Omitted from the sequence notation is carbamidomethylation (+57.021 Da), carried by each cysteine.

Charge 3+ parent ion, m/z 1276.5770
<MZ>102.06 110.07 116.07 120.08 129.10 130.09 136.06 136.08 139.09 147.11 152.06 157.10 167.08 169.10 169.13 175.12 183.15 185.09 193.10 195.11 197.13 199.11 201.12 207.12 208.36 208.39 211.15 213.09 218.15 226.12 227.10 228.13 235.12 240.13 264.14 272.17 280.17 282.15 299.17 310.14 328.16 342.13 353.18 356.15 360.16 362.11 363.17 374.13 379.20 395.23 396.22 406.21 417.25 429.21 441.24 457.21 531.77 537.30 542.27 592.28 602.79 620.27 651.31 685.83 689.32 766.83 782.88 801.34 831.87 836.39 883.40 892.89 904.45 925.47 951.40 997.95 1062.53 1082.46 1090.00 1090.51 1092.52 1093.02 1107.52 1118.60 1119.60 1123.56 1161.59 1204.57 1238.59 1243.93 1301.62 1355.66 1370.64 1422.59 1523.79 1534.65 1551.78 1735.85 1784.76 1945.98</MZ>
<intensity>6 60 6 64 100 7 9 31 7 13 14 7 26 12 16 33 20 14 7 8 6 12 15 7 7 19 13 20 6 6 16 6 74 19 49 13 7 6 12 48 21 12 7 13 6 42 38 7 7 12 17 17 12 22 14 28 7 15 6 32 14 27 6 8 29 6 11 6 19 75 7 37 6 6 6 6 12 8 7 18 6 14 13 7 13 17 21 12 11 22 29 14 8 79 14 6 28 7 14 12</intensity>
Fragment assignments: 1422.59 [y13] | 836.39 [y8] | 120.08 [imm(F)] | 110.07 [imm(H)] | 264.14 [internal-PSP-H2O] | 892.89 [y16^2+] | 175.12 [y1] | 592.28 [y6] | 689.32 [y7] | 1551.78 [b14-H3PO4] | 1243.93 [precursor-H3PO4^3+] | 1090.51 [y20^2+ iso1] | 1123.56 [b10-H3PO4] | 396.22 [b4-H3PO4] | 406.21 [y4] | 1784.76 [y16] | 1355.66 [b12-H3PO4] | 1945.98 [b18-H3PO4] | 1062.53 [b19-NH3^2+] | 395.23 [internal-TPVP] | 1238.59 [y23^2+] | 1082.46 [y10] | 1090.00 [y20^2+] | 1735.85 [b16-H3PO4] | 766.83 [y14-H2O^2+] | 360.16 [internal-VEM] | 102.06 [imm(E)] | 1092.52 [b9] | 282.15 [internal-PSP] | 951.40 [y9] | 997.95 [y18^2+]
Best hit: S[+79.9663]LNVVRDEVEMTPVPSPLPHQPNEMDFPGEGSSR, probability 90%
Modified residues: phosphorylation on S1
Mass error: -6.3 ppm
Explained intensity: 39%
Bond coverage: 13 of 33
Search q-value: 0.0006
Protein's organism: Neurospora crassa
Order taken from the database: S1-V9, E10-M11, T12-V14, P15-S16, P17-L18, P19-Q21, P22-E24, G29-E30, G31-S33

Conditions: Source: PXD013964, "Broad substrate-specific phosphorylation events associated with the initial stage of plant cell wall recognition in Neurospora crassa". The sample was obtained from Neurospora crassa. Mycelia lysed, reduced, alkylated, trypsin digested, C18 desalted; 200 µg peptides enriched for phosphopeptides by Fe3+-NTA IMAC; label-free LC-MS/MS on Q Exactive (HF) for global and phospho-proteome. The sample: strain: FGSC 2489; genotype: wild type; medium: Vogel's salts, pre-grown on 2% sucrose; treatment: cellobiose; dose: 0.5%; time: 2 minute; extract: IMAC phosphopeptide enrichment. The proteins were cleaved with trypsin.